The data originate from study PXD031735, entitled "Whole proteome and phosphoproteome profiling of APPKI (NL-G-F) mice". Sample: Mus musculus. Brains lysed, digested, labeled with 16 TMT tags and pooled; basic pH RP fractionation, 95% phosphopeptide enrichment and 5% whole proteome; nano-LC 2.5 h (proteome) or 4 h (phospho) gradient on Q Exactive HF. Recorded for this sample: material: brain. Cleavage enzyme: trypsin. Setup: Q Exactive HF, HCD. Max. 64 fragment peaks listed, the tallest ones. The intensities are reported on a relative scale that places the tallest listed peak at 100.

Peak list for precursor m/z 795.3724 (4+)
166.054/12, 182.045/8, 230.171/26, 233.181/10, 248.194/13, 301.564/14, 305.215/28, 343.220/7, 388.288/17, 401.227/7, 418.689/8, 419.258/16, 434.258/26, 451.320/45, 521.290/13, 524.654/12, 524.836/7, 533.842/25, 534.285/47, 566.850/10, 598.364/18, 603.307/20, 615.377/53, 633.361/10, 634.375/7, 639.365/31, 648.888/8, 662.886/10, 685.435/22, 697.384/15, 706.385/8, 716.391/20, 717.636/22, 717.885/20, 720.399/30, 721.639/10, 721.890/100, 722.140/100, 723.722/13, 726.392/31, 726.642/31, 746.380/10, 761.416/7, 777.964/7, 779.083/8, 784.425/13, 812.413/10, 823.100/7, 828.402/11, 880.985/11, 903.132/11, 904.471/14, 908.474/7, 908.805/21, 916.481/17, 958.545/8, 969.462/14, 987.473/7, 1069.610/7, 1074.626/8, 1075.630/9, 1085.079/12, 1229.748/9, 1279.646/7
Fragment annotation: [(451.320, "y1 +K[TMTpro]"), (685.435, "y3 +PH"), (343.220, "y3^2"), (566.850, "y7^2"), (1229.748, "y8 +P"), (615.377, "y8^2"), (524.654, "y11^3 +SVR"), (958.545, "y14^2 +QSE"), (639.365, "y14^3"), (419.258, "b1 +[TMTpro]-N"), (534.285, "b2 +D"), (777.964, "y11-NH3^2"), (603.307, "b3-H3PO4"), (716.391, "b4-H3PO4"), (305.215, "intact tag")]
Best hit: [TMTpro]-NDS[Phospho]LS[Phospho]S[Phospho]DQSESVRPPPPRPHK[TMTpro]
P(correct): 55%
Lower-ranked matches: [TMTpro]-NDS[Phospho]LSS[Phospho]DQS[Phospho]ESVRPPPPRPHK[TMTpro] (10%); [TMTpro]-NDS[Phospho]LSS[Phospho]DQSES[Phospho]VRPPPPRPHK[TMTpro] (10%); [TMTpro]-NDS[Phospho]LS[Phospho]SDQS[Phospho]ESVRPPPPRPHK[TMTpro] (5%)
The site of the modification is ambiguous.
Source protein: Regulating synaptic membrane exocytosis protein 2 (Rims2, Q9EQZ7) | Taxon: Mus musculus